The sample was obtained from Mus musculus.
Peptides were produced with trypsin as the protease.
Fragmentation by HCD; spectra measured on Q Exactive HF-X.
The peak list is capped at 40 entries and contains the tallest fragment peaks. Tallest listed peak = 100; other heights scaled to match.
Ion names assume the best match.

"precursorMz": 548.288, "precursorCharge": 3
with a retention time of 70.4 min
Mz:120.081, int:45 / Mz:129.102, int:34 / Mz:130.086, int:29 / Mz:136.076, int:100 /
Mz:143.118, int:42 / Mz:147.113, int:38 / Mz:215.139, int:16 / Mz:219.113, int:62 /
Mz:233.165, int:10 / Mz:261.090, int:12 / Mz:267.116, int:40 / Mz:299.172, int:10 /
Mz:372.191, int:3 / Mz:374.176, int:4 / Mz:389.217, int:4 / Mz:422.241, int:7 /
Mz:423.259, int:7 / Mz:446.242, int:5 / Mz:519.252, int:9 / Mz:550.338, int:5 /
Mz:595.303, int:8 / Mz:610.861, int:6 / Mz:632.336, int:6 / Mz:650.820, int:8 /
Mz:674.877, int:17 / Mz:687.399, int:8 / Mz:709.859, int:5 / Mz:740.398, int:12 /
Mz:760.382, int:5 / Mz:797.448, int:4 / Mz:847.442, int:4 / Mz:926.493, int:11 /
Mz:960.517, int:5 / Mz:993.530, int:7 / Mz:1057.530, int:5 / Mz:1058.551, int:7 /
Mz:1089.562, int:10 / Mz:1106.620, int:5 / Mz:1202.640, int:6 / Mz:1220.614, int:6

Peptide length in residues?
Peptide length = 13 residues.

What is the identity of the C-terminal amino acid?
K (lysine).

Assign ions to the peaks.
{"129.102": "y1-H2O", "130.086": "y1-NH3", "136.076": "Y immonium", "147.113": "y1", "261.090": "int. ME", "267.116": "a2", "374.176": "int. MEL", "423.259": "y3", "674.877": "y11++", "740.398": "y12++", "993.530": "y8", "1106.620": "y9"}

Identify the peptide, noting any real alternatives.
- YMELLALRDDYIK (0.99)
Probable second peptide in the scan: GLQFLLTTQMEELHKFQK, 4+, precursor 548.54. Ions: b3 299.172, y3 422.241, b4 446.242, y4 550.338